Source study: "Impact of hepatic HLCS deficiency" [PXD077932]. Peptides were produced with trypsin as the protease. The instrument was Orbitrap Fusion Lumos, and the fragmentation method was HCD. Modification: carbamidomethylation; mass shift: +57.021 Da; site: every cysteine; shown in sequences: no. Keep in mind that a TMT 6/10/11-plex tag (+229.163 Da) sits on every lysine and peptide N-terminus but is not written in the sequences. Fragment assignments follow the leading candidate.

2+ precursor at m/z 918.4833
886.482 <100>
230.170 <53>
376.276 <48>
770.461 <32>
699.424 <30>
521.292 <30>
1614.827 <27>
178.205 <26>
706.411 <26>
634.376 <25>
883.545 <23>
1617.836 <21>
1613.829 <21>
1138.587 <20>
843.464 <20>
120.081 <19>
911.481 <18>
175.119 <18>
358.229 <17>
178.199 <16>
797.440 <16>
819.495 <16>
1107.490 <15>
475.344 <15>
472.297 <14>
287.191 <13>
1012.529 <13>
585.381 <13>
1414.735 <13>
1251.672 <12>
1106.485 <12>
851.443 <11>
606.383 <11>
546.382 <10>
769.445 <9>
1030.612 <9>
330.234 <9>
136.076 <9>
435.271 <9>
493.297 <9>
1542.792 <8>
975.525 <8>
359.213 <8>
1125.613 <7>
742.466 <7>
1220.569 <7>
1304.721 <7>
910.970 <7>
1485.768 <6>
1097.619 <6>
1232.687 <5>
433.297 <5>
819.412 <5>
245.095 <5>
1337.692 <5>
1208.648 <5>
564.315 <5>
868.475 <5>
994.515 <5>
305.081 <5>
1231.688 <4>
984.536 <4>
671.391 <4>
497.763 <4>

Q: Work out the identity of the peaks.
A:
  175.119 y1 +R
  435.271 y3 +FI
  564.315 y4 +E
  287.191 b1 +G
  358.229 b2 +A
  521.292 b3 +Y
  634.376 b4 +I
  797.440 b5 +Y
  911.481 b6 +N
  1012.529 b7 +T
  1125.613 b8 +L
  975.525 y8-64
  1138.587 y9-64
  1251.672 y10-64
  1414.735 y11-64
  1485.768 y12-64
  994.515 b7-18
  1208.648 b9-64
  1337.692 b10-64
  330.234 a2
  493.297 a3
  606.383 a4
  769.445 a5
  984.536 a7
  1097.619 a8
  886.482 parent-64^2
  120.081 F immonium
  136.076 Y immonium
  230.170 whole tag

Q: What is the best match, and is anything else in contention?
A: GAYIYNTLM(ox)EFIR, probability 99%
Further peaks fit a co-eluting peptide: ELLNALFSNPM(ox)DDNLICAVK, charge 3, m/z 917.82; its peaks: y1 376.276, b2 472.297, y2 475.344, y3 546.382, b3 585.381, b4 699.424, y4 706.411, b5 770.461, y5 819.495, b6 883.545, b7 1030.612, b9 1231.688